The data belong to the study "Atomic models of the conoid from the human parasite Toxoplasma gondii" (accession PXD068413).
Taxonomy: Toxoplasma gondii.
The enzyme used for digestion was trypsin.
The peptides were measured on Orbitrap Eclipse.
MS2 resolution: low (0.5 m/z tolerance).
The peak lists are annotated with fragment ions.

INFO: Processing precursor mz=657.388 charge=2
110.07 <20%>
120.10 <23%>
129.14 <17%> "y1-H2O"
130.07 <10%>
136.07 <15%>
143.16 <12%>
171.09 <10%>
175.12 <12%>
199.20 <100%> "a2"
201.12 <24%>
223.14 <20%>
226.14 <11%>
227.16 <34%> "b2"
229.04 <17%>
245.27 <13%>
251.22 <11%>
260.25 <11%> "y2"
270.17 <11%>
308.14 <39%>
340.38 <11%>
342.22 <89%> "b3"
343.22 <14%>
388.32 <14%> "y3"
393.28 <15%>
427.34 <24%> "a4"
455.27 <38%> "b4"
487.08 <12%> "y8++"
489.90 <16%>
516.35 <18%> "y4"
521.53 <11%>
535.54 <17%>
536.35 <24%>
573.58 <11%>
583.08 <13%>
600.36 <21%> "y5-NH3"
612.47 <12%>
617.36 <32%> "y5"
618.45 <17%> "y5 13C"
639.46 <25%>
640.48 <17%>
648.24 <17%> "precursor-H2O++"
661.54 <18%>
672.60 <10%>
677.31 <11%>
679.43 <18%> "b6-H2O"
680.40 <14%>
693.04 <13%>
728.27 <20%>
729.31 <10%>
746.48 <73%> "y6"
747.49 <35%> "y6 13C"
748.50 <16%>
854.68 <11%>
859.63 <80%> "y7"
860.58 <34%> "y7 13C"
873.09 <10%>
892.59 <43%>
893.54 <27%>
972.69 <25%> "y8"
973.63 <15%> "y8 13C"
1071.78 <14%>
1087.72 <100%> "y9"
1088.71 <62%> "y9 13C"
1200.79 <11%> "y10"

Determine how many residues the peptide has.
A total of 11 residues.

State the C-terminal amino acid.
Lysine, i.e. K.

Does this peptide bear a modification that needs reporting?
Nope.

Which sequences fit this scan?
LLDLIETQQLK, probability 99%